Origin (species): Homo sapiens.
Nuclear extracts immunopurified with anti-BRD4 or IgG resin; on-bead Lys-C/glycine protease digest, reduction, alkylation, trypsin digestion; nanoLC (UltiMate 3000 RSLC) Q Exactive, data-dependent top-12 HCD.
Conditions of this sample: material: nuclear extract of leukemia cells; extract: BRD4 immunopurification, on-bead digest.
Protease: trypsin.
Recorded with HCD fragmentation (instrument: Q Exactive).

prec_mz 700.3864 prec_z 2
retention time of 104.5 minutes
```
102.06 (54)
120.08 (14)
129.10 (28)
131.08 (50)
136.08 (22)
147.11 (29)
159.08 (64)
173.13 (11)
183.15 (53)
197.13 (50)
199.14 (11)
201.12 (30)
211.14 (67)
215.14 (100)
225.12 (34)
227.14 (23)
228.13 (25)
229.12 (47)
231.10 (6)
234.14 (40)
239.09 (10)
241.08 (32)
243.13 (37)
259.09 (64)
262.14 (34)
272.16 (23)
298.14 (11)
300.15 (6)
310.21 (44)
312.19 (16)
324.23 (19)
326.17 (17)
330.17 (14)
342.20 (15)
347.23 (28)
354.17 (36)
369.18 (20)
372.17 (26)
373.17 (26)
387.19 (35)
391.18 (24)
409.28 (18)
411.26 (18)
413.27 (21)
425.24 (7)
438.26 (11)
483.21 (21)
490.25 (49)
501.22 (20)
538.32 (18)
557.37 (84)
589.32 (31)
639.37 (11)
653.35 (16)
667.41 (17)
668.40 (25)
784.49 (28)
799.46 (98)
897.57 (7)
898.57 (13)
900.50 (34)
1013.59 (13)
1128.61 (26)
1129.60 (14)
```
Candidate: SAIDLTPIVVEDK
Match confidence: very strong, 99%
Chemical formula: C62H106N14O22; Theoretical neutral mass: 1398.7606 Da; Precursor error: -1.7 ppm; Matched intensity: 42%; Bonds covered: 10 of 12; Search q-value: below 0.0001; Source protein: Chromodomain-helicase-DNA-binding protein 4 (CHD4, Q14839); Position in protein: 1648-1660; Stretches of unproven order: S1-A2, P7-I8
Interpreted peaks:
147.11 → y1
262.14 → y2
391.18 → y3
490.25 → y4
589.32 → y5
799.46 → y7
900.50 → y8
1013.59 → y9
1128.61 → y10
159.08 → b2
272.16 → b3
387.19 → b4
129.10 → y1-H2O
373.17 → y3-H2O
369.18 → b4-H2O
131.08 → a2
300.15 → AID internal
310.21 → PIV internal
312.19 → LTP internal
330.17 → DLT internal
342.20 → IDL internal
409.28 → PIVV internal
411.26 → TPIV internal
538.32 → PIVVE internal
102.06 → imm. E